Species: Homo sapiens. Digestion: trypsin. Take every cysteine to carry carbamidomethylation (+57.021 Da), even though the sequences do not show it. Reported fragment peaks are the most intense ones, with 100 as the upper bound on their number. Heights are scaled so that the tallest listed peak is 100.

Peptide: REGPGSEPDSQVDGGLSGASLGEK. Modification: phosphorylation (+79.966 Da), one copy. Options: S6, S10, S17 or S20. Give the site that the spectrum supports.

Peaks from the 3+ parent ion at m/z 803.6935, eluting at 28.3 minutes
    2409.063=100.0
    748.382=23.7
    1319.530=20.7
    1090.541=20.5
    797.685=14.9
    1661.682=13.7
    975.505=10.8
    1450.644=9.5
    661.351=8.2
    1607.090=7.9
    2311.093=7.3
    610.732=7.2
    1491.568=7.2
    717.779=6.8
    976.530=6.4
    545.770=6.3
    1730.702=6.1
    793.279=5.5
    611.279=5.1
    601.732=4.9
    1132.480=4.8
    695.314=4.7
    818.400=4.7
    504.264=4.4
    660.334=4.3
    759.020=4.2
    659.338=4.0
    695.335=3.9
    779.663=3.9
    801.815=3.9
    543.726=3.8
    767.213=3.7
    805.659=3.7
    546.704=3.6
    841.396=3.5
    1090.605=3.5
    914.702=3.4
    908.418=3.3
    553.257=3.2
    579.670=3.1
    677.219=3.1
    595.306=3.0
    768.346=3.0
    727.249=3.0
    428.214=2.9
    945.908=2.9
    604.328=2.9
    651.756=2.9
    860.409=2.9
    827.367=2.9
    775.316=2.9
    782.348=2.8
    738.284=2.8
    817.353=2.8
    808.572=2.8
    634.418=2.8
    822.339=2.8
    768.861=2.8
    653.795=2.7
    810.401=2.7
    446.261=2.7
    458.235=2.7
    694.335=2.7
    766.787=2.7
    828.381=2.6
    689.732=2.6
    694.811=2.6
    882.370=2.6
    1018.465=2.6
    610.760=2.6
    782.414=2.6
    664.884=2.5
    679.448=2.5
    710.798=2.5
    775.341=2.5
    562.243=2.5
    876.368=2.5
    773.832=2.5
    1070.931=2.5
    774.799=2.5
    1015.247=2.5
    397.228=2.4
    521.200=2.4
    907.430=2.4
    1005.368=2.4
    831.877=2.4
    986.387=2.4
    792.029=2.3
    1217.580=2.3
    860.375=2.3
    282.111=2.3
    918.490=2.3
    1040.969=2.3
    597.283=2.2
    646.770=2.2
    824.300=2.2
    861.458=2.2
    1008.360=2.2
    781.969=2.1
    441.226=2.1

The modification is assigned to S6: REGPGS[+79.9663]EPDSQVDGGLSGASLGEK. What is seen for b7 at 793.279 and b9 at 1005.368 fits S6 and does not fit S10. The site that agrees with y8 at 748.382, y12 at 1090.541 and b12 at 1319.530 is S6 and not S17. Ion evidence (y8 at 748.382, y12 at 1090.541 and b12 at 1319.530) fits S6, not S20.

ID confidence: confident
Annotated peaks:
* 446.261 = y4
* 545.770 = y12²⁺
* 546.704 = b10²⁺
* 595.306 = y13²⁺
* 601.732 = b11-H2O²⁺
* 604.328 = y6
* 610.732 = b11²⁺
* 611.279 = b12-H3PO4²⁺
* 651.756 = b12-NH3²⁺
* 659.338 = y14²⁺
* 661.351 = y7
* 694.335 = y15-NH3²⁺
* 695.314 = b7-H3PO4
* 717.779 = b13²⁺
* 748.382 = y8
* 774.799 = b15²⁺
* 782.348 = b16-H3PO4²⁺
* 793.279 = b7
* 797.685 = prec-H2O³⁺
* 822.339 = b16-H2O²⁺
* 861.458 = y9
* 918.490 = y10
* 975.505 = y11
* 1005.368 = b9
* 1018.465 = b22-H3PO4²⁺
* 1090.541 = y12
* 1319.530 = b12
* 1491.568 = b14
* 1661.682 = b16
* 1730.702 = b17-H2O
* 2409.063 = prec